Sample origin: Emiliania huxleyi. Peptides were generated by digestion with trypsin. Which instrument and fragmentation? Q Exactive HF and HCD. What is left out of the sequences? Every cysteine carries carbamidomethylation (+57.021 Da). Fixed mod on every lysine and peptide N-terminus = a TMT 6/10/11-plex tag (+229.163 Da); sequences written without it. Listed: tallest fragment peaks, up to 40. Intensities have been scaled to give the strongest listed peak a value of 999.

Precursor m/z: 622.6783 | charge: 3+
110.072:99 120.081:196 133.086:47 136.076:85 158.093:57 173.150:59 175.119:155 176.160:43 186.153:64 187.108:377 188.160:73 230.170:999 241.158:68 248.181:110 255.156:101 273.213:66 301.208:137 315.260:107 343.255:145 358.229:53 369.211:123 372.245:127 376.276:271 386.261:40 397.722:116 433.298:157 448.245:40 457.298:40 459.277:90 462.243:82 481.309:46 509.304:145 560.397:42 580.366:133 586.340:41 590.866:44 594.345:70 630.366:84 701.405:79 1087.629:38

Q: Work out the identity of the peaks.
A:
m/z 376.276: y1
m/z 433.298: y2
m/z 580.366: y3
m/z 301.208: b1
m/z 372.245: b2
m/z 509.304: b3
m/z 255.156: b3++
m/z 369.211: b5++
m/z 397.722: b6++
m/z 462.243: b7++
m/z 273.213: a1
m/z 481.309: a3
m/z 110.072: imm. H
m/z 120.081: imm. F
m/z 136.076: imm. Y
m/z 230.170: tag ion

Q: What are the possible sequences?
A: AAHLDGEYTVFGK
Reliability: 99%

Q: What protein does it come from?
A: Peptidyl-prolyl cis-trans isomerase (CYP15, R1F7B7), residues 188 to 200; number of other genes with the same peptide: 1.

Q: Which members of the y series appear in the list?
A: y1, y2 and y3.

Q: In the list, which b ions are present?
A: b1, b2, b3, b5, b6 and b7.